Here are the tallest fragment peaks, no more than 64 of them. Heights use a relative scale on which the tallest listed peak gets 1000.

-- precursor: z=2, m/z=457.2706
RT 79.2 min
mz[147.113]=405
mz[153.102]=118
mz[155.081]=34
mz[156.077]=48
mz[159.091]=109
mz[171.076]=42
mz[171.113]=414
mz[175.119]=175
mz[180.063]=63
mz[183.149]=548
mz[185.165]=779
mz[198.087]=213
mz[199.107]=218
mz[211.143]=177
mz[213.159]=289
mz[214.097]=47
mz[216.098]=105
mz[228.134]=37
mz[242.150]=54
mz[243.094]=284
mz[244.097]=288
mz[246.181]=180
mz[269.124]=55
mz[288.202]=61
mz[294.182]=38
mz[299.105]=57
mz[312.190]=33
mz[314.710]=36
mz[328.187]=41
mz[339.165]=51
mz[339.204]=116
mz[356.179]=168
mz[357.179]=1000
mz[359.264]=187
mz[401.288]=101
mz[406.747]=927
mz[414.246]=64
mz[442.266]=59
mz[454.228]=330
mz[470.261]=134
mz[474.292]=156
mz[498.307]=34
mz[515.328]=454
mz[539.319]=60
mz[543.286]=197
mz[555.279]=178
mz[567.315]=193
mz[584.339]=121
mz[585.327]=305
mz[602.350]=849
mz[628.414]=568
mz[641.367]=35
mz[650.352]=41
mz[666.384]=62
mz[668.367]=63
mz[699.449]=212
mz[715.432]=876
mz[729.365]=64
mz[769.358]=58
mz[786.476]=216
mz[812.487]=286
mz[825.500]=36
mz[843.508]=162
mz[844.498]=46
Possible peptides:
* TPIQDLVK, confident, 99%
Modifications: none | Calculated monoisotopic mass: 912.5280 Da | Cleavages seen: 7 of 7 | Protein: Ribonuclease G (B9G79_00465, A0A1Z3N3T9) | Measured neutral mass: 912.527 Da | Order not fixed by the main ion series: none
Identified fragments: 357.179 -> internal IQD | 406.747 -> y_7^2 | 715.432 -> y_6 | 602.350 -> y_5 | 171.113 -> a_2 | 147.113 -> y_1 | 454.228 -> internal PIQD | 585.327 -> y_5-17 | 812.487 -> y_7 | 199.107 -> b_2 | 567.315 -> internal PIQDL | 359.264 -> y_3 | 246.181 -> y_2 | 555.279 -> b_5 | 474.292 -> y_4 | 470.261 -> internal IQDL | 584.339 -> y_5-18 | 339.204 -> internal PIQ | 668.367 -> b_6 | 666.384 -> internal PIQDLV | 650.352 -> b_6-18 | 328.187 -> internal DLV | 294.182 -> b_3-18 | 312.190 -> b_3
Further peaks fit a co-eluting peptide: AGSALNLIR, charge 2, m/z 457.77; its peaks: 175.119 -> y_1 | 216.098 -> b_3 | 288.202 -> y_2 | 401.288 -> y_3 | 515.328 -> y_4 | 628.414 -> y_5 | 699.449 -> y_6 | 843.508 -> y_8

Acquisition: Experimental condition: organism: Bdellovibrio bacteriovorus; material: cells; extract: whole cell extract; method: Q Exactive, HCD, 120 min gradient. Proteolysis was carried out with trypsin. Dissociation method: HCD.